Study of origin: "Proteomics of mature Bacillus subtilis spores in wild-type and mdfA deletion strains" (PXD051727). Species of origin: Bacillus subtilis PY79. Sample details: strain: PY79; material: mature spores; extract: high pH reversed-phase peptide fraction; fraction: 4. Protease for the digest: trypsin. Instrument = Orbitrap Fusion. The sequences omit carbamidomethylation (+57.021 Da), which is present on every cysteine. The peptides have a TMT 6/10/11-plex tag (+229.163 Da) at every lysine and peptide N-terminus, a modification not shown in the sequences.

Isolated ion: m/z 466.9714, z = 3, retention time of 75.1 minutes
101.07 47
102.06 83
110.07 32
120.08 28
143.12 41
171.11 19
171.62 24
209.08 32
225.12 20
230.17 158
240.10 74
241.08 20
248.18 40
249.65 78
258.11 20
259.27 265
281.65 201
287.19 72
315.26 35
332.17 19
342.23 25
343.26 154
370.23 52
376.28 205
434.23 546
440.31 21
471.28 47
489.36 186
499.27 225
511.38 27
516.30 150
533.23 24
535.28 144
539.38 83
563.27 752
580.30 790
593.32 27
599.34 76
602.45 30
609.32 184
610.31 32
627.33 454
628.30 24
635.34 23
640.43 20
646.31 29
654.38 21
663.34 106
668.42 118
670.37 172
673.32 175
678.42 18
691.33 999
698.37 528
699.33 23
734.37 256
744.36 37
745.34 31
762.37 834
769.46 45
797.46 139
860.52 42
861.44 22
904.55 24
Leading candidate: LPVEEIIK
Conf.: 0.90
Runners-up: -
Calculated mass: 1397.8899 Da
Error: +1.7 ppm
Explained intensity: 14%
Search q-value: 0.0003
From protein: Uncharacterized protein YtfP (ytfP, Q795R8)
Organism: Bacillus subtilis
Stretches of unproven order: none
Assignments: 102.06 (immonium E) | 230.17 (intact tag) | 315.26 (a1) | 343.26 (b1) | 376.28 (y1) | 440.31 (b2) | 489.36 (y2) | 511.38 (a3) | 539.38 (b3) | 602.45 (y3) | 640.43 (a4) | 668.42 (b4) | 797.46 (b5)